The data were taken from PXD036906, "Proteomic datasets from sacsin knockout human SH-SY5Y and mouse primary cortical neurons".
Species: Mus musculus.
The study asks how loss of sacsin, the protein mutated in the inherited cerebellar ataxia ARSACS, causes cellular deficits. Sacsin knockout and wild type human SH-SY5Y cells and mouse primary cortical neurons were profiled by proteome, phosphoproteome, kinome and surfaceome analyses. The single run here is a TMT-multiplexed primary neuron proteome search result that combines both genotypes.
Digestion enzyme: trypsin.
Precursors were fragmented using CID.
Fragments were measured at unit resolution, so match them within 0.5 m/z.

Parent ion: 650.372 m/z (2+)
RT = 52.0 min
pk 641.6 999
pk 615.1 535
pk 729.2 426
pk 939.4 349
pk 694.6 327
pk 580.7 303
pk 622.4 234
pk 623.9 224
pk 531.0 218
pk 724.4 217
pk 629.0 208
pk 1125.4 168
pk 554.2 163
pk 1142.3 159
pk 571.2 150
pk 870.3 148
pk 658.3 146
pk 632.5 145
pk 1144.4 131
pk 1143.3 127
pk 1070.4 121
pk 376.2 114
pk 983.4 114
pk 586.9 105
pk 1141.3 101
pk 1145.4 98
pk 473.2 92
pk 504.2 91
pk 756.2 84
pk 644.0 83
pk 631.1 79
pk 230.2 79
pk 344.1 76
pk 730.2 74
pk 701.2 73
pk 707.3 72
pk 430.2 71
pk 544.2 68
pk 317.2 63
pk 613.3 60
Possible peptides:
1) (+229.16)-SLNNAPLWR 0.99
Modifications: a TMT 6/10/11-plex tag on the N-terminus
Source protein: Zinc finger ZZ-type and EF-hand domain-containing protein 1 (Zzef1, Q5SSH7)
Protein positions: 2174-2182
Measured neutral mass: 1298.729 Da
Stretches of unproven order: P6-L7
Ions assigned: 317.2 b1; 344.1 y2-NH3; 430.2 b2; 544.2 b3; 554.2 y4-NH3; 571.2 y4; 641.6 parent-H2O²⁺; 658.3 b4; 701.2 a5; 729.2 b5; 730.2 b5 13C; 756.2 y6; 870.3 y7; 939.4 b7; 983.4 y8; 1125.4 b8